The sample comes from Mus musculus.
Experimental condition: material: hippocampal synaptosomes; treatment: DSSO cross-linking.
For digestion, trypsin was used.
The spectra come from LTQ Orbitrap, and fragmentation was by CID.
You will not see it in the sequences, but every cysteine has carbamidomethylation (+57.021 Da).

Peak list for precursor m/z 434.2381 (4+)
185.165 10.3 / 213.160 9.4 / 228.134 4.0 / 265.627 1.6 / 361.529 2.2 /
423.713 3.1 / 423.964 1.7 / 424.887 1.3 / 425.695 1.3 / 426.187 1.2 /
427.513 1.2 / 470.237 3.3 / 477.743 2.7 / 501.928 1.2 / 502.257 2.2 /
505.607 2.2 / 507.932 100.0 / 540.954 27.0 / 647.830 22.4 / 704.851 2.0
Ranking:
- IVLNPDKPVVEW[Dioxidation]HR (probable, 85%)
- other (unlikely, 15%)
Modified residues: dioxidation on W12
Monoisotopic mass: 1732.9261 Da
Error: -1.6 ppm
Intensity explained: 92%
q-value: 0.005
Source protein: ADP-dependent glucokinase (Adpgk, Q8VDL4)
Organism: Mus musculus
Precursor neutral mass: 1732.923 Da
Order taken from the database: P5-D6, P8-E11, W12-R14
Ion assignments:
185.165: a2
213.160: b2
228.134: int LN
265.627: y3++
361.529: y8+++
470.237: y11+++
477.743: y7++
507.932: y12+++
540.954: y13+++
647.830: y10++
704.851: y11++